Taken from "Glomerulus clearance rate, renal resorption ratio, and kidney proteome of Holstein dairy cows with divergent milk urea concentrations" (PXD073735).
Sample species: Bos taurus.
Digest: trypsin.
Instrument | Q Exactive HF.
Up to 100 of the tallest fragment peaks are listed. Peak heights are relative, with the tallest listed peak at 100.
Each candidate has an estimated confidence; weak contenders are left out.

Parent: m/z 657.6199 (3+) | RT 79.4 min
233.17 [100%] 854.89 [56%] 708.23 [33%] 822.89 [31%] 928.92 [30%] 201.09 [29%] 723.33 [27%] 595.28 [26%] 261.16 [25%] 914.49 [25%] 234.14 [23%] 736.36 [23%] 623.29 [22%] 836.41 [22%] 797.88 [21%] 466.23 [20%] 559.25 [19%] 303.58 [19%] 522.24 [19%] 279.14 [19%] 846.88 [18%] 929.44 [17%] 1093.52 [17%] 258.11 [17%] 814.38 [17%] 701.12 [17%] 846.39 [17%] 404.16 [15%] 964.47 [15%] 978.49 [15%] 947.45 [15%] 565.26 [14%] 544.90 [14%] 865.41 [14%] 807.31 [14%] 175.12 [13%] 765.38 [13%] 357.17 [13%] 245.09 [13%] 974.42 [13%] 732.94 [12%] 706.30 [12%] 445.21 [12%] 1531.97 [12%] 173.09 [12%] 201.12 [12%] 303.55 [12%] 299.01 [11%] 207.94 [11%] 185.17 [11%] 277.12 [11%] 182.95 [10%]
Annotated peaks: 234.14 y2 +SK | 466.23 y4 +TM | 595.28 y5 +E | 723.33 y6 +Q | 836.41 y7 +L | 964.47 y8 +Q | 1093.52 y9 +E | 854.89 y15 2+ | 708.23 b6 | 807.31 b7 +V | 706.30 y6-NH3 | 947.45 y8-NH3 | 846.39 y15-NH3 2+ | 357.17 int. QEV
Top candidate: DM[Oxidation]GMQEVAEQLQETMSK (confidence 0.50); else DMGM[Oxidation]QEVAEQLQETMSK (confidence 0.50)
Protein's organism: Bos taurus; Observed mass: 1969.838 Da